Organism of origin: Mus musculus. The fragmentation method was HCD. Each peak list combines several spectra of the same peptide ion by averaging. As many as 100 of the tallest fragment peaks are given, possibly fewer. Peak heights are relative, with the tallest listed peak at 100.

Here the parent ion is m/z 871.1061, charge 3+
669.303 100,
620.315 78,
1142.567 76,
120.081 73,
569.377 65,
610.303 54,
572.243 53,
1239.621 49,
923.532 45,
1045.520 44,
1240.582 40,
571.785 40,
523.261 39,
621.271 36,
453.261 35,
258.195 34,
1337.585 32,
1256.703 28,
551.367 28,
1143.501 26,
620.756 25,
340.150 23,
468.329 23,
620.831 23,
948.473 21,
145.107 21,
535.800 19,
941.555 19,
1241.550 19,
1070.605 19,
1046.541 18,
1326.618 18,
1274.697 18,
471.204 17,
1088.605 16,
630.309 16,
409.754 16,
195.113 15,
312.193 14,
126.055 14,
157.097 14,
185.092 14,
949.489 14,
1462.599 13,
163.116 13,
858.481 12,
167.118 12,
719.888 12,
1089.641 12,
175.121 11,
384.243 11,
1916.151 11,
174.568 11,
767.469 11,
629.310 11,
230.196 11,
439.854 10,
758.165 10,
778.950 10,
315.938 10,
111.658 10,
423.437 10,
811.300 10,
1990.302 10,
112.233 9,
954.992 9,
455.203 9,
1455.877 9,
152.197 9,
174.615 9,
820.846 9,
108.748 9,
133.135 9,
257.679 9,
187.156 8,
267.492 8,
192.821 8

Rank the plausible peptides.
- [iTRAQ4plex]-IPITPTSSFVSPPPPTAS[Phospho]PHSNR [95%]

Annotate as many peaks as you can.
120.081 Imm-F | 145.107 tag ion | 157.097 internal-SP-CO | 167.118 internal-PP-CO | 175.121 y1 | 185.092 internal-SP | 195.113 internal-PP | 230.196 a1 | 258.195 b1 | 312.193 internal-PIT | 468.329 b3 | 523.261 y10-H3PO4++ | 551.367 b4-H2O | 569.377 b4 | 571.785 y11-H3PO4++ | 572.243 y10++ | 610.303 y5 | 620.315 y12-H3PO4++ | 620.756 y11++ | 669.303 y12++ | 767.469 b6 | 923.532 b8-H2O | 941.555 b8 | 948.473 y9-H3PO4 | 949.489 y9-H3PO4 isotope | 1045.520 y10-H3PO4 | 1070.605 b9-H2O | 1088.605 b9 | 1142.567 y11-H3PO4 | 1143.501 y10 | 1239.621 y12-H3PO4 | 1240.582 y11 | 1256.703 b11-H2O | 1274.697 b11 | 1326.618 y13-H3PO4 | 1337.585 y12